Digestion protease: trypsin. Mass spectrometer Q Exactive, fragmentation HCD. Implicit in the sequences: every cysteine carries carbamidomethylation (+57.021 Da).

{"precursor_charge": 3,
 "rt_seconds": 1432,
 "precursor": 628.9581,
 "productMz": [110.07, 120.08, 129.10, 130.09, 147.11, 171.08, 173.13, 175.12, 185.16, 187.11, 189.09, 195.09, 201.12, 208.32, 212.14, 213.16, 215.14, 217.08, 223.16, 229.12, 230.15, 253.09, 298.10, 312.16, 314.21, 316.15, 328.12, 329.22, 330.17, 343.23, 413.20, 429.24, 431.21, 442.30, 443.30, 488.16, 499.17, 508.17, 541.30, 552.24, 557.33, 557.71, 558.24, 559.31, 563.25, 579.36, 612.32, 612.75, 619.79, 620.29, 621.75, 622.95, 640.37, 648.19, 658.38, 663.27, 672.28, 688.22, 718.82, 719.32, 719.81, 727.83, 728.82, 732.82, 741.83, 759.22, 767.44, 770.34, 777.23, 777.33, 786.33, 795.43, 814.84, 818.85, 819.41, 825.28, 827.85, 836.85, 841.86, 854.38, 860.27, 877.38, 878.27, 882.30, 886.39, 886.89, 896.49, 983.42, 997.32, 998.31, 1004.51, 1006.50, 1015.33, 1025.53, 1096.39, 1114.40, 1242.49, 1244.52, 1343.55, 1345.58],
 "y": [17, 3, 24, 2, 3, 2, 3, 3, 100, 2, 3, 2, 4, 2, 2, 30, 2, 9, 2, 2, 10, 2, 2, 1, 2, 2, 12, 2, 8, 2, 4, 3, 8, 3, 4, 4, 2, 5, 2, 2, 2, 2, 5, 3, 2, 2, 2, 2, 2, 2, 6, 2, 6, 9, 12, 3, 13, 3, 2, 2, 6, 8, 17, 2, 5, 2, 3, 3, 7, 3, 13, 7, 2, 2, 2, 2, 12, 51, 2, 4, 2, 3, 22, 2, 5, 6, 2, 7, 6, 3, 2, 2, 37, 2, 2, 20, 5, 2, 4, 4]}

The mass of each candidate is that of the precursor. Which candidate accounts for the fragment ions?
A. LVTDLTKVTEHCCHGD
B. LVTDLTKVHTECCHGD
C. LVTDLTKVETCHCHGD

B, which is LVTDLTKVHTECCHGD. Series b and y, matched ions: 18 for A, 20 for B and 17 for C.

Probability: 0.99
Explained peaks: 328.12 y3+ | 488.16 y4+ | 648.19 y5+ | 777.23 y6+ | 878.27 y7+ | 1015.33 y8+ | 508.17 y8++ | 1114.40 y9+ | 557.71 y9++ | 1242.49 y10+ | 621.75 y10++ | 1343.55 y11+ | 672.28 y11++ | 728.82 y12++ | 786.33 y13++ | 836.85 y14++ | 558.24 y14+++ | 886.39 y15++ | 213.16 b2+ | 314.21 b3+ | 429.24 b4+ | 759.22 y6-H2O+ | 860.27 y7-H2O+ | 997.32 y8-H2O+ | 499.17 y8-H2O++ | 1096.39 y9-H2O+ | 612.75 y10-H2O++ | 663.27 y11-H2O++ | 719.81 y12-H2O++ | 777.33 y13-H2O++ | 827.85 y14-H2O++ | 877.38 y15-H2O++ | 185.16 a2+ | 622.95 precursor-H2O+++ | 173.13 VT-CO internal | 189.09 TD-CO internal | 195.09 HG internal | 201.12 VT internal | 212.14 TK-H2O internal | 215.14 LT internal | 217.08 TD internal | 229.12 DL internal | 230.15 TK internal | 298.10 CH internal | 312.16 TDL-H2O internal | 316.15 VTD internal | 329.22 TKV internal | 330.17 TDL internal | 343.23 LTK internal | 431.21 TDLT internal | 442.30 LTKV internal | 110.07 H immonium | 886.89 y15++ M+1